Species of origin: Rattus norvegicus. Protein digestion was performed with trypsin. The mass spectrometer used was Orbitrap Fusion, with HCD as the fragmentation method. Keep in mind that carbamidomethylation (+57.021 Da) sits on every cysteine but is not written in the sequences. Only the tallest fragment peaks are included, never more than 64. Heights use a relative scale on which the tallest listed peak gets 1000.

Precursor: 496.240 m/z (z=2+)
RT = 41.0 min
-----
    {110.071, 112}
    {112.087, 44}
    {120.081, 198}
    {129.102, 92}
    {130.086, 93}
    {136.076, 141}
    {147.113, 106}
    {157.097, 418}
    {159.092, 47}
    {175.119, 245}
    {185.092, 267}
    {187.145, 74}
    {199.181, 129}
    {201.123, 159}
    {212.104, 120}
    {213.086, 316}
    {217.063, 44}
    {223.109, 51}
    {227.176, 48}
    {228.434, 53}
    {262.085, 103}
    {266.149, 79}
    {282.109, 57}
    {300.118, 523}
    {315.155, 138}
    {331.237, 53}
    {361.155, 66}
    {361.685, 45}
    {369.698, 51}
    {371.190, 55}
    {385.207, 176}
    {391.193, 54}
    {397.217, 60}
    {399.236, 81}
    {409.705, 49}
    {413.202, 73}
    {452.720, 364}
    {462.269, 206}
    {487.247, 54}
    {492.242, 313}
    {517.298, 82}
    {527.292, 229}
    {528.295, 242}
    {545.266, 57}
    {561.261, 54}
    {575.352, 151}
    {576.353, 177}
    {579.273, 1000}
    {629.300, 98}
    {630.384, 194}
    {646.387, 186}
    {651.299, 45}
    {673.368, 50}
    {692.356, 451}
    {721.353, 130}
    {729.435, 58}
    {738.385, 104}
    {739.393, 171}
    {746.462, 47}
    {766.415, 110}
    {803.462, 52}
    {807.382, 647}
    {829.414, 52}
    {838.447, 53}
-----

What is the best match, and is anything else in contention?
SPDISTTDR, very high

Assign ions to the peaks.
175.119  y1
391.193  y3
492.242  y4
579.273  y5
692.356  y6
807.382  y7
452.720  y8^2
185.092  b2
300.118  b3
413.202  b4
561.261  y5-H2O
282.109  b3-H2O
157.097  a2
385.207  a4
201.123  int(IS)
213.086  int(PD)
112.087  imm(R-NH3)

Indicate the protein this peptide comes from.
Collagen alpha-2(VI) chain (Col6a2, A6JKC0), residues 33 to 41.

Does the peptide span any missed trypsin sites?
No, none.

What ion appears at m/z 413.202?
m/z 413.202: b4, the first 4 residues (SPDI), charge 1+.

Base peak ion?
The peak at m/z 579.273 is the ion y5, which here means the last 5 residues (STTDR), charge 1+.